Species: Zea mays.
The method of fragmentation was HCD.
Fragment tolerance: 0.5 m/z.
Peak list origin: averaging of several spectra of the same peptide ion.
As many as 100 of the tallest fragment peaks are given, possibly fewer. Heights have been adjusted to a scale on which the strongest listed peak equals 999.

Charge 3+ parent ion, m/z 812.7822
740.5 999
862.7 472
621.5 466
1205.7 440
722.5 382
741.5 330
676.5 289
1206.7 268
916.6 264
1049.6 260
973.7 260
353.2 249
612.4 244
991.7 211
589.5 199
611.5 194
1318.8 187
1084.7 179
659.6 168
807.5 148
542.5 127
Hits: {"ILM(+15.99)HTQPPDVGLQQQILTIFK": "90%"}
Modifications: oxidation on M3; Formula: C111H182N28O31S; Theoretical neutral mass: 2435.3247 Da; Bonds covered: 7 of 20; Order not fixed by the main ion series: I1-T5, P7-D9, V10-G11, Q15-I16, L17-K21
Assigned peaks: 740.5 is b(6); 862.7 is y(7); 621.5 is y(5); 1205.7 is b(11); 722.5 is b(6)-H2O; 741.5 is b(6) isotope; 1206.7 is b(11) isotope; 916.6 is b(8)-H2O; 1049.6 is b(9); 973.7 is y(8)-NH3; 612.4 is b(5); 1318.8 is b(12)